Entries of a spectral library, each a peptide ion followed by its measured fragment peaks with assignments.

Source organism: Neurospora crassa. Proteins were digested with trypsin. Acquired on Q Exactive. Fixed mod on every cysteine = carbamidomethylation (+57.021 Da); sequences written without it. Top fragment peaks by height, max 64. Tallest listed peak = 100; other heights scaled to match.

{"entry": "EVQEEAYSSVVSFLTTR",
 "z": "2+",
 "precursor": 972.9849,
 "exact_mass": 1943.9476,
 "ions": [[101.072, 65, "Q immonium"], [104.054, 18], [110.072, 37], [120.081, 50, "F immonium"], [129.103, 65], [130.087, 19], [136.076, 38, "Y immonium"], [147.113, 29], [157.134, 15], [159.092, 27], [175.120, 65, "y1"], [183.114, 28], [184.074, 74], [201.088, 16, "int EA"], [201.124, 44, "a2"], [211.108, 33, "b2-18"], [211.145, 15], [213.088, 16], [226.120, 17], [228.135, 20, "int VQ"], [229.119, 17, "b2"], [240.099, 21], [241.083, 53, "int EE-18"], [258.112, 74], [259.091, 32, "int EE"], [278.154, 26], [296.172, 17], [314.182, 17], [330.131, 18, "int EEA"], [339.168, 64, "b3-18"], [342.132, 16], [357.179, 34, "b3"], [369.141, 23, "int QEE-18"], [370.123, 31], [371.174, 27], [377.216, 32, "y3"], [387.155, 31, "int QEE"], [416.263, 29], [440.175, 26], [441.163, 24], [468.209, 25, "b4-18"], [486.221, 19, "b4"], [490.300, 25, "y4"], [597.252, 23, "b5-18"], [637.367, 21, "y5"], [724.402, 63, "y6"], [725.395, 16], [773.410, 16], [823.471, 74, "y7"], [824.462, 16], [888.434, 17], [922.533, 33, "y8"], [1001.518, 17], [1009.573, 59, "y9"], [1096.604, 100, "y10"], [1148.586, 42], [1149.571, 17], [1259.667, 69, "y11"], [1330.705, 54, "y12"], [1459.740, 27, "y13"], [1460.723, 17], [1588.769, 16], [1631.819, 18], [1632.822, 20]]}
Estimated confidence: 99%

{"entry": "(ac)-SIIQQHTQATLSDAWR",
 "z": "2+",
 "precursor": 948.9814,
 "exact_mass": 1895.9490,
 "ions": [[101.072, 8, "Q immonium"], [110.072, 38, "H immonium"], [129.103, 9], [146.093, 7], [158.093, 9, "y1-17"], [159.092, 14, "W immonium"], [175.120, 49, "y1"], [197.129, 10], [199.181, 8], [221.104, 11, "int HT-18"], [225.124, 100, "b2-18"], [239.114, 21, "int HT"], [240.098, 10], [242.151, 33, "int IQ"], [243.135, 69, "b2"], [249.099, 8], [257.125, 15, "int QQ"], [266.124, 4, "int QH"], [328.224, 24, "a3"], [344.171, 10, "y2-17"], [349.162, 11], [355.234, 7, "int IIQ"], [356.219, 71, "b3"], [361.198, 8, "y2"], [370.207, 7, "int IQQ"], [432.237, 94, "y3"], [460.192, 4], [478.206, 8], [484.276, 8, "b4"], [547.264, 8, "y4"], [634.300, 39, "y5"], [634.818, 17], [643.818, 8], [689.824, 8], [698.339, 8, "y12-18^2"], [721.396, 7, "a6"], [747.379, 18, "y6"], [749.396, 12, "b6"], [753.852, 10], [762.373, 7, "y13-18^2"], [762.870, 12, "y13-17^2"], [848.426, 33, "y7"], [904.511, 7], [919.466, 44, "y8"], [940.473, 5, "parent-17^2"], [978.501, 4, "b8"], [1029.503, 6, "y9-18"], [1030.504, 14, "y9-17"], [1047.524, 32, "y9"], [1049.516, 7], [1130.548, 7], [1148.572, 66, "y10"], [1267.610, 9, "y11-18"], [1268.596, 11, "y11-17"], [1285.635, 52, "y11"], [1287.609, 10], [1395.652, 7], [1396.672, 15, "y12-17"], [1397.636, 7], [1413.689, 18, "y12"], [1524.696, 10], [1525.679, 8], [1541.766, 13, "y13"], [1542.715, 8]]}
Estimated confidence: 99%

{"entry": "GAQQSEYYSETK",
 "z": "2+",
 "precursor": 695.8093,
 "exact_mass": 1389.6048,
 "ions": [[101.065, 4], [101.072, 100, "a2"], [101.108, 4, "K immonium"], [110.072, 12], [112.088, 3], [129.066, 39, "b2"], [129.103, 60, "y1-18"], [130.087, 13, "y1-17"], [136.062, 5], [136.076, 28, "Y immonium"], [146.093, 19], [147.113, 23, "y1"], [152.058, 5], [175.119, 14], [183.077, 3], [183.150, 17], [186.087, 4], [199.072, 3, "int SE-18"], [200.104, 4, "int AQ"], [212.104, 4], [217.082, 15, "int SE"], [222.089, 3], [230.150, 4, "y2-18"], [239.115, 14, "b3-18"], [240.098, 19, "b3-17"], [248.161, 36, "y2"], [257.125, 28, "b3"], [293.114, 4, "int EY"], [299.139, 5], [309.119, 5], [310.103, 4], [318.129, 4, "int SET"], [325.186, 3], [327.131, 19], [341.183, 4], [359.193, 14, "y3-18"], [361.246, 4], [362.137, 5, "int SEY-18"], [365.148, 3], [380.145, 6, "int SEY"], [438.164, 10], [439.149, 4], [445.171, 3], [446.225, 4, "y4-18"], [455.193, 4, "b5-17"], [456.168, 3], [464.236, 36, "y4"], [465.233, 4], [491.174, 4], [515.282, 4], [533.295, 5], [609.288, 3, "y5-18"], [614.262, 6], [627.302, 32, "y5"], [628.297, 4], [790.364, 20, "y6"], [877.459, 5], [901.390, 5, "y7-18"], [919.398, 11, "y7"], [1006.434, 23, "y8"], [1063.563, 4], [1116.484, 5, "y9-18"], [1117.476, 5, "y9-17"], [1162.622, 11]]}
Estimated confidence: 99%

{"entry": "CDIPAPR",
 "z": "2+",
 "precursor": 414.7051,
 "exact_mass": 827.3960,
 "ions": [[101.072, 7], [110.072, 31], [112.088, 11, "R-17 immonium"], [115.087, 10], [120.081, 12], [129.103, 95], [130.087, 7], [133.043, 13, "a1"], [136.076, 9], [139.050, 4], [141.103, 7], [147.113, 12], [157.061, 10], [157.109, 3, "y1-18"], [157.134, 42], [158.093, 10, "y1-17"], [159.092, 8], [169.097, 13], [171.114, 14], [173.129, 9], [175.119, 52, "y1"], [183.113, 6], [185.056, 22], [185.129, 10], [185.166, 29], [187.086, 6], [188.071, 9], [199.108, 13], [201.124, 10], [212.139, 7], [213.161, 14], [220.635, 7, "y4^2"], [226.156, 4], [227.103, 6], [229.118, 6], [230.060, 24], [232.140, 6], [235.119, 9], [248.071, 10, "a2"], [255.146, 47, "y2-17"], [258.054, 7, "b2-18"], [259.108, 9], [272.172, 18, "y2"], [276.066, 53, "b2"], [300.671, 3], [326.182, 10, "y3-17"], [343.209, 10, "y3"], [389.150, 6, "b3"], [407.234, 9], [439.232, 12], [440.263, 100, "y4"], [456.256, 8], [517.274, 18], [523.732, 6], [529.277, 3], [553.346, 18, "y5"], [576.286, 8], [600.330, 11], [616.341, 26], [668.371, 7, "y6"], [674.384, 6], [705.328, 6], [714.389, 6], [820.355, 8]]}
Estimated confidence: 99%